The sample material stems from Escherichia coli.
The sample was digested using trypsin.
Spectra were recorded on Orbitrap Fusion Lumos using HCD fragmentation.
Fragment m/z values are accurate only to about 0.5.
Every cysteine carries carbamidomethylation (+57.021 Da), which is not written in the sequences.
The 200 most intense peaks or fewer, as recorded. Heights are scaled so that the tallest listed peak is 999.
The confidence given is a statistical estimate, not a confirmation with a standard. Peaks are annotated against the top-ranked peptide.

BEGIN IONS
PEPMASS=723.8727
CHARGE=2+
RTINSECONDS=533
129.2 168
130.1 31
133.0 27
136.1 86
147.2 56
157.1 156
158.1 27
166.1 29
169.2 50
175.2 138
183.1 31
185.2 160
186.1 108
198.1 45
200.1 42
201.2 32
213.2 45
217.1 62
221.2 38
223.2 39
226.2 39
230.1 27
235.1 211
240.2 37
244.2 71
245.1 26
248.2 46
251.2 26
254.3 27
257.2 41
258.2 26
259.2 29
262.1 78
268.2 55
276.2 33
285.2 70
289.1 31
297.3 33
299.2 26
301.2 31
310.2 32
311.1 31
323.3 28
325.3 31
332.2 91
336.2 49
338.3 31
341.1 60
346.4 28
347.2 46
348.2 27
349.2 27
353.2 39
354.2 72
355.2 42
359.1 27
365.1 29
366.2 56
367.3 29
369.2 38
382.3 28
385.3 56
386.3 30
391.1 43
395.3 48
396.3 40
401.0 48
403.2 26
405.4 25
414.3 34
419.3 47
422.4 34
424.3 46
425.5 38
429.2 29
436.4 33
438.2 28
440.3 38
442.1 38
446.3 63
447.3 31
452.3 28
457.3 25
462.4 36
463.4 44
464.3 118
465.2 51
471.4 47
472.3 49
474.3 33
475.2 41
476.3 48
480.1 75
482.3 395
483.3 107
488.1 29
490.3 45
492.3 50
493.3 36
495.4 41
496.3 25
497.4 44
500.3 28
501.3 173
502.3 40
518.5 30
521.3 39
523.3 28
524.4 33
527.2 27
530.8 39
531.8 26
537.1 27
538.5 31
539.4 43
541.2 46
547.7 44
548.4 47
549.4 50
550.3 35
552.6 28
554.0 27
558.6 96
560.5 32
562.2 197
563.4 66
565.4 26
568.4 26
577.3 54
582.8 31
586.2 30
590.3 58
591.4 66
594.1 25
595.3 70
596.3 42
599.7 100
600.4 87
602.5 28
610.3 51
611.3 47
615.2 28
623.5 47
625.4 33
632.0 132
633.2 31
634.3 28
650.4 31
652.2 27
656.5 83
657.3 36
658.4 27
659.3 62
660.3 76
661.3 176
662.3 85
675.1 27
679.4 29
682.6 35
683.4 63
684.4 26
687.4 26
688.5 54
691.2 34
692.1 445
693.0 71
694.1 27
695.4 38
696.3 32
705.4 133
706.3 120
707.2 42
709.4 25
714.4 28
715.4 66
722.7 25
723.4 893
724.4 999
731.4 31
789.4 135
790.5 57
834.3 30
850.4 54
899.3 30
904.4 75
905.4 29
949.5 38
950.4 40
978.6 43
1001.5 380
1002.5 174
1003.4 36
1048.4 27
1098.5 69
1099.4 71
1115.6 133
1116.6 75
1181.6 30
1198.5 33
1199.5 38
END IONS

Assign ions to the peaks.
a2 or y1-H2O = 157.1, y1 = 175.2, b2 = 185.2, y2 = 276.2, b3 = 332.2, y3 = 347.2, y7(2+) = 395.3, b4-NH3 = 429.2, b4 = 446.3, y4 = 475.2, y9(2+) = 501.3, y5 = 562.2, y5+i = 563.4, y11(2+) = 632.0, y6 = 661.3, y6+i = 662.3, y12(2+) = 688.5, y7 = 789.4, y7+i = 790.5, y8 = 904.4, y8+i = 905.4, y9 = 1001.5, y9+i = 1002.5, y10 = 1115.6, y10+i = 1116.6

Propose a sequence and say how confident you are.
1. ALM[Oxidation]NPDKVSQATR (secure)

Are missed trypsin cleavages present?
1 left uncut: after K7.

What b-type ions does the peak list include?
b2, b3 and b4.

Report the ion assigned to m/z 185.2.
It is b2 at m/z 185.2: the first 2 residues (AL), charge 1+.